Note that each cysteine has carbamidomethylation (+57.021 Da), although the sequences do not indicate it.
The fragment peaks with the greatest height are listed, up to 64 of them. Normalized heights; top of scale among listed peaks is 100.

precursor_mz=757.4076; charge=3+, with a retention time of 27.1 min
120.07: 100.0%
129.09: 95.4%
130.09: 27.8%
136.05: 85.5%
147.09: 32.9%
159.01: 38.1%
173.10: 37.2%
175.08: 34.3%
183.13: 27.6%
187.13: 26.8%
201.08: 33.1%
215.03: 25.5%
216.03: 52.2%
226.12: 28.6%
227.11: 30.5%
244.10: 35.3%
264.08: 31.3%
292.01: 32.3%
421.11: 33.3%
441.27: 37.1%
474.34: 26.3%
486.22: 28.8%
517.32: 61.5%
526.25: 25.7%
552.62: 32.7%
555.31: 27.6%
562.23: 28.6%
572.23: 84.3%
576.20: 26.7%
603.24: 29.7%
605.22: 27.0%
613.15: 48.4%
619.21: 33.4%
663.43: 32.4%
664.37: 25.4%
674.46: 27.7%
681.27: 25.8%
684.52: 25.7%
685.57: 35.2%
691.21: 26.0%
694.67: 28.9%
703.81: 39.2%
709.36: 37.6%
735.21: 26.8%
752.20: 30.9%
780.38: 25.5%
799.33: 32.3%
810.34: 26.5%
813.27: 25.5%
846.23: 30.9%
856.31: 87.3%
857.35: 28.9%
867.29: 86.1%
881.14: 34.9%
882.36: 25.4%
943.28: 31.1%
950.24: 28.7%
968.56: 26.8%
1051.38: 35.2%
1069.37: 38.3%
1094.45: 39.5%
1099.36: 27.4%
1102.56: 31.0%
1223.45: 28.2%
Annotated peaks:
* 147.09 = y1
* 572.23 = y5
* 799.33 = y7
* 856.31 = y8
* 1102.56 = y10
* 681.27 = b6
* 810.34 = b7
* 881.14 = b8
* 441.27 = b8^2+
* 968.56 = b9
* 1069.37 = b10
* 555.31 = y5-NH3
* 950.24 = b9-H2O
* 526.25 = b10-H2O^2+
* 576.20 = b11-NH3^2+ or b11-H2O^2+
* 120.07 = imm. F
* 857.35 = y8 iso1
First choice: IRNPAEEASTVFVGNLPINTK, firm
PTMs: none
Molecular formula: C100H164N28O32
Error: -2.5 ppm
Explained intensity: 29%
Cleavages seen: 10 of 20
Stretches of unproven order: I1-E6, F12-V13, N15-L16, P17-T20

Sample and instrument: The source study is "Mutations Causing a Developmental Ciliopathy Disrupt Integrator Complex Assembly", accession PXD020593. Species in the dataset: Drosophila melanogaster and Homo sapiens. Sample details: strain: S2. Cleavage enzyme: trypsin. Instrument: Orbitrap Fusion. The fragment scans are low resolution (about ±0.5 m/z).